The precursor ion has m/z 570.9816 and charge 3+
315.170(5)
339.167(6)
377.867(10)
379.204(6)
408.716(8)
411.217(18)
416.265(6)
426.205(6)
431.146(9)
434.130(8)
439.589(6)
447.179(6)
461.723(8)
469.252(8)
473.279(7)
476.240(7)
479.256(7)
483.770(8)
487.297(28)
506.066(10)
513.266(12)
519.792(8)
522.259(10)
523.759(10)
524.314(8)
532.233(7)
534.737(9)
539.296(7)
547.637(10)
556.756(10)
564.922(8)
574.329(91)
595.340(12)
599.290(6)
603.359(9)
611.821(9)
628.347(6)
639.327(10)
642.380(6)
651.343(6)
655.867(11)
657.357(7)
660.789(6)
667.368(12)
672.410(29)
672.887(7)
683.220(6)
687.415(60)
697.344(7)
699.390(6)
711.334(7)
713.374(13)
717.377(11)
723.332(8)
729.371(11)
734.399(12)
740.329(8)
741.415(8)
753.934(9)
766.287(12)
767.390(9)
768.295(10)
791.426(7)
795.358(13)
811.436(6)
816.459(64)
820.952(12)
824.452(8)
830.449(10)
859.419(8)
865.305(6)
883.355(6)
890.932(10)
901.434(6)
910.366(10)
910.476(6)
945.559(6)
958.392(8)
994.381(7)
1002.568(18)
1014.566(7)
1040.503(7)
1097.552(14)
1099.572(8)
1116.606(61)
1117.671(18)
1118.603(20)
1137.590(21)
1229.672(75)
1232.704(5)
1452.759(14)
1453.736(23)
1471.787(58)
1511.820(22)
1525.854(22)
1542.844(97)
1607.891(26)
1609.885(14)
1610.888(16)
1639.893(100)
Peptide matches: {"APAEILN[Deamidated]GKEISAQIR": "low, 60%"}
Neutral mass: 1709.923 Da
Fragment ions:
1639.893 y15
1542.844 y14
574.329 y5
1229.672 y11
816.459 y7
1116.606 y10
687.415 y6
1471.787 y13
487.297 y4
595.340 b6
767.390 b8
1099.572 y10-NH3
811.436 y15-H2O²⁺
416.265 y3

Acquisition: Organism of origin: Homo sapiens. The study examines protein persulfidation and total proteome changes in esophageal epithelium across healthy squamous, reflux-exposed (GERD) and metaplastic (Barrett's esophagus) tissue from patients. Experimental models altering hydrogen sulfide levels are also used. Conditions of this sample: material: esophageal biopsy. The protein sample was treated with trypsin for digestion. Mass spectrometer used: timsTOF Pro 2.